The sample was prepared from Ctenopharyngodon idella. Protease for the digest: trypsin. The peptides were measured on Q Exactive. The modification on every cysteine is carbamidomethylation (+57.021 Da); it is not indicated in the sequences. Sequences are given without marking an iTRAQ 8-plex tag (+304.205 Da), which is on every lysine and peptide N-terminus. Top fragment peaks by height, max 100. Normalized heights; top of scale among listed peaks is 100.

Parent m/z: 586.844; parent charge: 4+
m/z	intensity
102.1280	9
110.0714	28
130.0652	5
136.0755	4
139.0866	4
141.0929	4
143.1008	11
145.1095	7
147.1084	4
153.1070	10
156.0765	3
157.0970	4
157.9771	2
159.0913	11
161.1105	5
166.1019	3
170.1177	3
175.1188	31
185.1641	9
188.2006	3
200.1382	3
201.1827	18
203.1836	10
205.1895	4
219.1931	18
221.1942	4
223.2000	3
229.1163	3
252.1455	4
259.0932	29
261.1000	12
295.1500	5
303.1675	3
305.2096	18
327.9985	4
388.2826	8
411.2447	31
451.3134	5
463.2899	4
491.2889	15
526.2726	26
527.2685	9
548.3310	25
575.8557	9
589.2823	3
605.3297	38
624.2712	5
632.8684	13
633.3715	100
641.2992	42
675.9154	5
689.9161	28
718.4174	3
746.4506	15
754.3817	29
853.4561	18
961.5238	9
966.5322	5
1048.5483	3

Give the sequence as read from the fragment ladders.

The uncharged mass of the precursor at m/z 586.844 (4+) is 2343.347 Da.

We read the y series from the C-terminus, starting from water plus a proton (19.018):
y1 175.1188: +156.1010 = R
y3 411.2447: +236.1259 = a gap that fits H + V (order open)
y4 526.2726: +115.0279 = D
y5 641.2992: +115.0266 = possibly D
y6 754.3817: +113.0825 = L/I
y7 853.4561: +99.0744 = V
y8 966.5322: +113.0761 = L/I
Last y -> MH+ (whole peptide): 1377.82 = a stretch that the mass alone does not identify

Reading from the N-terminal end, the b series starts at a proton (1.007):
b1 491.2889: +490.2816 = W with the terminal +304.21
b2 605.3297: +114.0408 = N
b3 718.4174: +113.0877 = L/I

Across the two ladders, b 718.4174 to the complement of y 966.5322: 660.41 = a stretch that the mass alone does not identify

These singly charged ions give only part of the sequence: WNL{660.41}LVL{115.0266}D{236.1259}R. Mass does not tell L from I, so L stands for either.

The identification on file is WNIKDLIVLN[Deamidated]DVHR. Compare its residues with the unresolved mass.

K[iTRAQ8plex]DL accounts for the 660.41 gap (calc. 660.411).
N[Deamidated] accounts for the 115.0266 gap (calc. 115.027).
VH accounts for the 236.1259 gap (calc. 236.127).
Its calculated mass is 2343.352 Da, and the precursor gives 2343.347.

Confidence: very strong, 99%
Peaks accounted for: {"633.3715": "b(5)(2+)", "641.2992": "y(5)", "605.3297": "b(2)", "411.2447": "y(3)", "175.1188": "y(1)", "754.3817": "y(6)", "110.0714": "imm. H", "689.9161": "b(6)(2+)", "526.2726": "y(4)", "548.3310": "internal KD", "853.4561": "y(7)", "305.2096": "tag ion", "491.2889": "b(1)", "746.4506": "b(7)(2+)", "159.0913": "imm. W", "575.8557": "b(4)(2+)", "966.5322": "y(8)", "624.2712": "y(5)-NH3", "295.1500": "y(2)-NH3", "463.2899": "a(1)", "718.4174": "b(3)", "229.1163": "internal DL"}